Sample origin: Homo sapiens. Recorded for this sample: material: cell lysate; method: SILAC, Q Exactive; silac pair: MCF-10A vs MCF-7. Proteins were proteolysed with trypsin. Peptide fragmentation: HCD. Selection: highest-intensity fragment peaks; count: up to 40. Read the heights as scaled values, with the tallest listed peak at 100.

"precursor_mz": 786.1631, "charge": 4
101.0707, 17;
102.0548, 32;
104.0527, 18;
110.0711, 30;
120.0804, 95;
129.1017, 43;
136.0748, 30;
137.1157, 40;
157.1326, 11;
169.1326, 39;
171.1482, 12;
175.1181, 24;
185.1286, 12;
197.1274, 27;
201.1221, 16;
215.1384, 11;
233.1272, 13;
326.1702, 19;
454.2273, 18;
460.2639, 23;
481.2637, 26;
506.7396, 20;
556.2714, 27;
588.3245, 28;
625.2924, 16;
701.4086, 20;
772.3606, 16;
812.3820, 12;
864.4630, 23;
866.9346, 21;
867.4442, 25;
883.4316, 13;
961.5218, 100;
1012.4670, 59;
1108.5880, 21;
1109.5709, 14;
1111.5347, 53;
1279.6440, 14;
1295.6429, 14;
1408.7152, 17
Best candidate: SVHPYEVAEVIALPVEQGNFPYLQWVR picked at isotope +1 (90%)
Formula: C148H218N36O40 | Bonds covered: 15 of 26
Explained peaks:
101.0707, 17 (immonium Q);
102.0548, 32 (immonium E);
104.0527, 18 (?);
110.0711, 30 (immonium H);
120.0804, 95 (immonium F);
129.1017, 43 (?);
136.0748, 30 (immonium Y);
137.1157, 40 (?);
157.1326, 11 (internal IA-CO);
169.1326, 39 (internal PV-CO);
171.1482, 12 (?);
175.1181, 24 (y1+);
185.1286, 12 (internal IA);
197.1274, 27 (internal PV);
201.1221, 16 (?);
215.1384, 11 (?);
233.1272, 13 (?);
326.1702, 19 (internal PVE);
454.2273, 18 (internal PVEQ);
460.2639, 23 (y3+);
481.2637, 26 (y7++);
506.7396, 20 (b9++);
556.2714, 27 (b10++);
588.3245, 28 (y4+);
625.2924, 16 (internal PVEQGN);
701.4086, 20 (y5+);
772.3606, 16 (?);
812.3820, 12 (b7+);
864.4630, 23 (y6+);
866.9346, 21 (y14++);
867.4442, 25 (b16++);
883.4316, 13 (b8+);
961.5218, 100 (y7+);
1012.4670, 59 (b9+);
1108.5880, 21 (y8+);
1109.5709, 14 (?);
1111.5347, 53 (b10+);
1279.6440, 14 (y10+);
1295.6429, 14 (b12+);
1408.7152, 17 (b13+)